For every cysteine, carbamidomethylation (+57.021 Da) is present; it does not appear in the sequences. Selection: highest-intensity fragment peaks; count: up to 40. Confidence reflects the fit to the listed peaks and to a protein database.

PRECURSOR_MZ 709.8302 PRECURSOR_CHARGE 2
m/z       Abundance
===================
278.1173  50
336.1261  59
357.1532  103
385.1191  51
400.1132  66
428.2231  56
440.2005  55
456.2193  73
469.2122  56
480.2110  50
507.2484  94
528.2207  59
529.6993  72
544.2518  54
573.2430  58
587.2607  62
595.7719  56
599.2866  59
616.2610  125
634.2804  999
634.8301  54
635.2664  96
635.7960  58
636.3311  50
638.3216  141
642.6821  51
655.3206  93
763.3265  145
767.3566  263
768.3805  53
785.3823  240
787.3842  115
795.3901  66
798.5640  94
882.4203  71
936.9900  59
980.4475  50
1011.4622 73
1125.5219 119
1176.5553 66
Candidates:
  NGANVSLEPGGQFE (near certain, 99%)
Modifications: none
Error: -1.1 ppm
Bonds covered: 7 of 13
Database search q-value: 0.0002
Protein's organism: Caulobacter vibrioides
Peptide ends: one end was not made by the enzyme
Matched peaks: 480.21: y4; 634.28: y6; 763.33: y7; 1176.56: y11; 357.15: b4; 456.22: b5; 785.38: b8; 882.42: b9; 638.32: b7-H2O; 767.36: b8-H2O; 428.22: a5

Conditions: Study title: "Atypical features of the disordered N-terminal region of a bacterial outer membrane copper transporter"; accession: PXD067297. The specimen is from Caulobacter vibrioides NA1000. Conditions of this sample: strain: NA1000; medium: PYE. Protease: trypsin. The instrument used was timsTOF Pro.